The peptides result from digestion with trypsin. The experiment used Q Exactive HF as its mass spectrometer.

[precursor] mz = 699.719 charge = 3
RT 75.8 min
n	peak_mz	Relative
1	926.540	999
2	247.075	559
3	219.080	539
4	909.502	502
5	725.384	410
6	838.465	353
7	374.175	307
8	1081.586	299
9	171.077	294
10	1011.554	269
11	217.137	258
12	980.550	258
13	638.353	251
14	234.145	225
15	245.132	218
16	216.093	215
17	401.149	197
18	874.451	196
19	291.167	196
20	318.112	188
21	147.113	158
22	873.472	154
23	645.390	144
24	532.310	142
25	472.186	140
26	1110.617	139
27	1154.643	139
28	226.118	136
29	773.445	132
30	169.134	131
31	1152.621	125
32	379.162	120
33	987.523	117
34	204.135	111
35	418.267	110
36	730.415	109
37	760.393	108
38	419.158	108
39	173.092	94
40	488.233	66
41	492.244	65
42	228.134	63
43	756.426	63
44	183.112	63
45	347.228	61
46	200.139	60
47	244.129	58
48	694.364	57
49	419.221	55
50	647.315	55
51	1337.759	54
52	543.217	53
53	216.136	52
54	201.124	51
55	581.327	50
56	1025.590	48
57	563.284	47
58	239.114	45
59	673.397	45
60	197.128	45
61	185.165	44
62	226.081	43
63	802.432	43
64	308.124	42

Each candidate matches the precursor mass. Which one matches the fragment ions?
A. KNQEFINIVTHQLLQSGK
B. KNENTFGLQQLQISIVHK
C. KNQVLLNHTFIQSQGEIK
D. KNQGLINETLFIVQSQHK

A, KNQEFINIVTHQLLQSGK.

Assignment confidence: 99%
Assigned peaks: 147.113: y1+, 204.135: y2+, 226.118: b2-NH3+, 291.167: y3+, 419.221: y4+, 532.310: y5+, 645.390: y6+, 647.315: b5+, 756.426: y7-NH3+, 760.393: b6+, 773.445: y7+, 874.451: b7+, 987.523: b8+, 1011.554: y9+, 1110.617: y10+, 1337.759: y12+